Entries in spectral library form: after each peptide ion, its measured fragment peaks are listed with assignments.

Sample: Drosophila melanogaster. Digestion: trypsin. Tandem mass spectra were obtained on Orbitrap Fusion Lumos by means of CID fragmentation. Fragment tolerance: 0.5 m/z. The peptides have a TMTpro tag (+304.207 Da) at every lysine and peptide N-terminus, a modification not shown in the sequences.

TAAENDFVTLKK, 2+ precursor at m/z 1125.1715
406.2, 80 "b1"
451.4, 209 "y1"
477.4, 104 "b2"
548.4, 133 "b3"
672.5, 123 "y6++"
677.5, 172 "b4"
741.5, 62
787.0, 81 "y8++"
791.5, 158 "b5"
882.8, 64
883.7, 660 "y2"
887.2, 99 "y10++"
888.5, 75 "b6-H2O"
900.1, 343 "b11++"
906.5, 961 "b6"
907.6, 63 "b6 M+1"
922.6, 180 "y11++"
955.3, 94
964.0, 93
973.1, 146
973.7, 72
996.8, 344 "y3"
1000.6, 79
1010.6, 223
1025.4, 90
1036.2, 89
1053.6, 365 "b7"
1059.6, 65
1073.7, 88
1079.9, 80 "y4-H2O"
1084.2, 72
1085.3, 124
1092.4, 83
1093.0, 79
1094.1, 76
1097.8, 929 "y4"
1102.4, 149
1103.3, 146
1105.6, 100
1107.0, 201
1107.7, 147
1108.8, 73
1110.5, 84
1116.4, 666 "prec-H2O++"
1152.6, 581 "b8"
1153.7, 96 "b8 M+1"
1196.9, 202 "y5"
1209.7, 80
1235.7, 169 "b9-H2O"
1253.7, 260 "b9"
1338.8, 77 "a10"
1343.3, 95
1344.0, 999 "y6"
1348.8, 174 "b10-H2O"
1366.7, 172 "b10"
1459.0, 242 "y7"
1573.0, 321 "y8"
1684.0, 66 "y9-H2O"
1702.1, 154 "y9"
1773.1, 210 "y10"
1799.1, 552 "b11"
1800.2, 86 "b11 M+1"
1844.1, 135 "y11"
1945.1, 96
Confidence: 0.99

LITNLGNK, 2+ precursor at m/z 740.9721
305.3, 68
390.4, 64 "a1"
418.4, 251 "b1"
451.4, 153 "y1"
468.4, 93
531.5, 199 "b2"
554.3, 63
572.2, 54
583.3, 218
592.0, 106
617.0, 84
621.4, 62
622.4, 224 "y3"
626.4, 65
632.5, 113 "b3"
635.4, 173
651.3, 76
652.3, 79
655.0, 71
669.3, 269
670.4, 516
675.3, 93
679.4, 61
687.6, 82
688.6, 56
695.5, 101
696.5, 304
701.2, 60
704.6, 64
705.6, 490
709.2, 71
711.3, 116
713.5, 561
714.6, 93
718.1, 57
718.8, 57
719.6, 63
722.4, 69
723.4, 999
724.4, 130
726.7, 135
731.9, 338 "prec-H2O++"
732.5, 563
735.5, 72 "y4"
746.5, 83 "b4"
849.5, 106 "y5"
859.6, 163 "b5"
909.5, 192
910.5, 57
916.6, 56 "b6"
950.6, 279 "y6"
951.5, 56 "y6 M+1"
1010.5, 74
1030.8, 148 "b7"
1063.7, 263 "y7"
1125.6, 69
1251.8, 67
1319.8, 197
1320.8, 325
1321.8, 93
1322.8, 69
1323.9, 160
1324.8, 253
1326.8, 104
Confidence: 0.99

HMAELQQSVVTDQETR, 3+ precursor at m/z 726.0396
276.3, 58 "y2"
387.3, 216 "b4++"
405.2, 42 "y3"
443.7, 156 "b5++"
444.4, 49
452.5, 48
508.0, 467 "b6++"
516.4, 72
533.3, 106 "y4"
560.2, 91
572.0, 585 "b7++"
572.9, 118
573.9, 71
582.1, 47
597.4, 56
606.6, 380
607.5, 63
615.6, 266 "b8++"
637.6, 52
644.4, 72 "b3"
648.3, 272 "y5"
649.3, 83 "y5 M+1"
650.9, 60
656.1, 999 "b9-H2O++"
656.8, 125
657.8, 55
659.1, 77
664.9, 316 "b9++"
691.1, 44
693.9, 53
702.6, 71 "y12++"
706.8, 52
708.5, 77
714.7, 621 "b10++"
717.6, 70
749.4, 470 "y6"
750.3, 201 "y6 M+1"
751.2, 46
755.9, 77 "b11-H2O++"
765.2, 186 "b11++"
773.5, 86 "b4"
774.6, 104
822.5, 107 "b12++"
823.4, 42
830.3, 43
831.4, 40
848.4, 801 "y7"
849.5, 414 "y7 M+1"
886.5, 152 "b5 or b13++"
887.5, 106
947.5, 229 "y8"
948.5, 117 "y8 M+1"
951.0, 99 "b14++"
951.8, 79
1002.0, 40
1014.6, 97 "b6"
1015.6, 58 "b6 M+1"
1034.5, 248 "y9"
1035.5, 164 "y9 M+1"
1036.5, 51
1145.6, 78 "y10-NH3"
1162.6, 179 "y10"
1163.5, 133 "y10 M+1"
1291.6, 41
Confidence: 0.99

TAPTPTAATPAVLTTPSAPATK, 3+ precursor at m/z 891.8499
451.4, 26 "y1"
464.2, 11
488.4, 33 "y7++"
558.7, 11
692.5, 87 "b12++"
719.5, 12
720.5, 148 "y4"
721.5, 18 "y4 M+1"
741.5, 16
748.9, 69 "b13++"
749.5, 42
761.4, 26
762.5, 14
779.6, 22 "y13++"
790.7, 74 "b14-H2O++"
791.5, 24
799.5, 66 "b14++"
800.6, 11
807.7, 14
819.0, 29
819.8, 18
832.0, 32
833.2, 13
841.2, 999 "b15-H2O++"
842.9, 28
847.3, 12
850.0, 46 "b15++"
850.6, 34
851.9, 233
853.2, 16
859.2, 14
864.5, 13
869.3, 12
871.3, 46
872.6, 13
873.9, 71
875.0, 18
875.7, 19
877.0, 21
878.5, 15
879.9, 325
880.7, 41
882.3, 12
883.0, 24
939.3, 12
947.8, 29
948.5, 14
968.8, 79 "b18-H2O++"
974.6, 27
975.7, 454 "y7"
976.6, 117 "y7 M+1"
977.9, 47
1005.6, 11
1015.6, 17 "b8"
1020.5, 15
1076.7, 63 "y8"
1077.7, 15 "y8 M+1"
1085.0, 15
1112.1, 29 "b21++"
1116.7, 52 "b9"
1117.7, 21 "b9 M+1"
1177.7, 25 "y9"
1383.9, 12
1699.1, 25 "b15"
Confidence: 0.99

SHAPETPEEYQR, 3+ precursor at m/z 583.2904
230.1, 35
248.1, 45
251.2, 40
265.1, 77 "b2++"
300.7, 125 "b3++"
305.2, 61
320.2, 57
321.2, 323
322.2, 139
328.2, 56
354.3, 43
389.3, 40
391.2, 80
392.2, 83 "b1"
393.3, 53
394.2, 47
411.3, 64 "y6++"
413.8, 90 "b5++"
436.3, 229
450.3, 117
452.6, 60
455.4, 101 "b6-H2O++"
461.8, 39 "y7++"
464.3, 136 "b6++"
466.4, 47 "y3"
490.5, 36
501.4, 43 "a2"
503.2, 115
507.2, 35
508.3, 47
509.3, 61
519.3, 47
529.3, 174 "b2"
537.4, 70
539.3, 120
546.2, 83
547.4, 124
548.3, 68
550.3, 93
551.4, 42
552.5, 61
553.4, 39
555.3, 41
556.3, 40
560.4, 81
561.4, 69
565.4, 999
566.3, 279
567.3, 39
568.5, 64
571.5, 51
572.3, 64 "a3"
574.6, 988 "y9++"
575.4, 259
577.4, 239
599.3, 37
600.3, 487 "b3"
601.4, 118 "b3 M+1"
610.4, 100 "y10++"
821.4, 205 "y6"
822.4, 120 "y6 M+1"
922.5, 103 "y7"
1148.6, 93 "y9"
1149.7, 38 "y9 M+1"
Confidence: 0.98